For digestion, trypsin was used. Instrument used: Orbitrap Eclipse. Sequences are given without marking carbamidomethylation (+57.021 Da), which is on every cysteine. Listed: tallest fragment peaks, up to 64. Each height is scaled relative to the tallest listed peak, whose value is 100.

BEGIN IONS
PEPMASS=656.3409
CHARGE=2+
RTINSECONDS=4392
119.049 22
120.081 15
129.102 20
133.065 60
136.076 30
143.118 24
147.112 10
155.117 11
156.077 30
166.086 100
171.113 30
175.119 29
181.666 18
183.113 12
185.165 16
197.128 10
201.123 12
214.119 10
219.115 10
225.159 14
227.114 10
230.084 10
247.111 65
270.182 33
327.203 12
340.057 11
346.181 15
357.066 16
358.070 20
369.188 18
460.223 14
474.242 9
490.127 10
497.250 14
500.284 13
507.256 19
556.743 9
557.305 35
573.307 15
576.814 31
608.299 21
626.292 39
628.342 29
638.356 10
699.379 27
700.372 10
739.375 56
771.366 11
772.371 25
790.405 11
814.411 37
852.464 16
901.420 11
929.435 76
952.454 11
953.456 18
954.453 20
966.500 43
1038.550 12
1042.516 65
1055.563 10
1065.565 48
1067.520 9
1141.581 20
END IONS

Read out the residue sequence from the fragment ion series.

Precursor m/z 656.3409 at 2+ works out to 1310.667 Da neutral mass.

y-ion series, C-terminus onward, starting at 19.018 (water plus a proton):
y1 156.077: +137.059 = H
y2 227.114: +71.037 = A
y4 369.188: +142.074 = tentatively A + A
y5 497.250: +128.062 = Q
y6 626.292: +129.042 = E
y7 739.375: +113.083 = L/I
y8 852.464: +113.089 = L/I
y9 966.500: +114.036 = N
y10 1065.565: +99.065 = V
MH+ - last y ion: 246.11 = possibly M(+15.99) + V

Reading from the N-terminal end, the b series starts at a proton (1.007):
b2 247.111: +246.104 = possibly M(+15.99) + V
b3 346.181: +99.070 = V
b4 460.223: +114.042 = N
b5 573.307: +113.084 = L/I

What the steps support is <246.104>VNLLEQ<142.074>AH; they leave the rest open. Each L may be isoleucine.

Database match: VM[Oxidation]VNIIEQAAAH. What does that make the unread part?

246.104 = VM[Oxidation] (calculated 246.104)
142.074 = AA (calculated 142.074)
Calculated mass 1310.665 Da; observed 1310.667 Da.

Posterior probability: 99%
Ions assigned:
y1	156.077
y2	227.114
y4	369.188
y5	497.250
y6	626.292
y7	739.375
y8	852.464
y9	966.500
y10	1065.565
b2	247.111
b3	346.181
b4	460.223
b5	573.307
b2-64	183.113
a2	219.115
internal AAA	214.119
internal VNI	327.203
internal M[Oxidation]VNI	474.242
Probable co-eluting peptide: VAVLDDAAGPLDR/2 at m/z 656.35, with b2 171.113, y1 175.119, b3 270.182, y4 500.284, y5 557.305, y6 628.342, y7 699.379, y8 814.411, y9 929.435, y10 1042.516, y11 1141.581